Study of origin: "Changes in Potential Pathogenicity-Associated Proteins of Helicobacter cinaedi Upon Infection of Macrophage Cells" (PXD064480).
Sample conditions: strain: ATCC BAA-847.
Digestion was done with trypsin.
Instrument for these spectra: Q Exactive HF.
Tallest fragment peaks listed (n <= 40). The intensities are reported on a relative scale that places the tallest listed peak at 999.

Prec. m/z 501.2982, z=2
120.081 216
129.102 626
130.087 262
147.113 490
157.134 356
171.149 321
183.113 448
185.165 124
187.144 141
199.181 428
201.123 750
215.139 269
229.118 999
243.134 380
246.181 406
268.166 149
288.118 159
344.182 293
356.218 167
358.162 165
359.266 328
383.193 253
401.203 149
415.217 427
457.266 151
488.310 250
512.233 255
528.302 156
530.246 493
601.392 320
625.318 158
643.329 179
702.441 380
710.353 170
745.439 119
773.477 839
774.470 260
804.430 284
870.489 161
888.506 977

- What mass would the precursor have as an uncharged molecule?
  1000.582 Da, from (m/z − 1.00728) × 2.

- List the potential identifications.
  - IDATLEIVK (0.99)

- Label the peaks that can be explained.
  m/z 129.102: y1-H2O
m/z 130.087: y1-NH3
m/z 147.113: y1
m/z 187.144: int TL-CO
m/z 201.123: a2
m/z 215.139: int TL
m/z 229.118: b2
m/z 243.134: int LE
m/z 246.181: y2
m/z 288.118: int DAT
m/z 344.182: int TLE
m/z 356.218: int LEI
m/z 359.266: y3
m/z 383.193: b4-H2O
m/z 401.203: b4
m/z 415.217: int ATLE
m/z 457.266: int TLEI
m/z 488.310: y4
m/z 601.392: y5
m/z 625.318: b6-H2O
m/z 643.329: b6
m/z 702.441: y6
m/z 773.477: y7
m/z 870.489: y8-H2O
m/z 888.506: y8